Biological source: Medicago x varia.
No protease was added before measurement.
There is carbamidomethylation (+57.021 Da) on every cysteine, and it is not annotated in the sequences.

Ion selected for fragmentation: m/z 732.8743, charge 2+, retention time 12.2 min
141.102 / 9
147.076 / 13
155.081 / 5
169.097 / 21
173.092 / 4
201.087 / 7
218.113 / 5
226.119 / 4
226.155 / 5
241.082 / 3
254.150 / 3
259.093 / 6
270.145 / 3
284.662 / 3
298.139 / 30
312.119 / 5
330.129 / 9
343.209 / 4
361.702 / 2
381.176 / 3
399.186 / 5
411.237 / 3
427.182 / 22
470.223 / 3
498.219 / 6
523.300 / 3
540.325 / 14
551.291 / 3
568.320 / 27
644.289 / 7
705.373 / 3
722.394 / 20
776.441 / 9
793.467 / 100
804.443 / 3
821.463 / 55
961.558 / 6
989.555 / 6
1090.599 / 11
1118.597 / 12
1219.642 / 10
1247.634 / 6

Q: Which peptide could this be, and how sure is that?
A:
- RVSPQPGVPAEEAGA (0.99)

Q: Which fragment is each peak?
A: y2 at 147.076, y3 at 218.113, internal PGV at 254.150, internal PAE at 298.139, internal AEE-H2O at 312.119, internal AEE at 330.129, b3 at 343.209, b7(2+) at 361.702, b8(2+) at 411.237, internal PAEE at 427.182, internal PAEEA at 498.219, a5 at 540.325, b5-NH3 at 551.291, b5 at 568.320, y7 at 644.289, b7-NH3 at 705.373, b7 at 722.394, a8 at 793.467, b8-NH3 at 804.443, b8 at 821.463, a10 at 961.558, b10 at 989.555, a11 at 1090.599, b11 at 1118.597, a12 at 1219.642, b12 at 1247.634

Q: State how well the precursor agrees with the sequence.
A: m/z calculated: 732.8757. Resulting error: -1.9 ppm.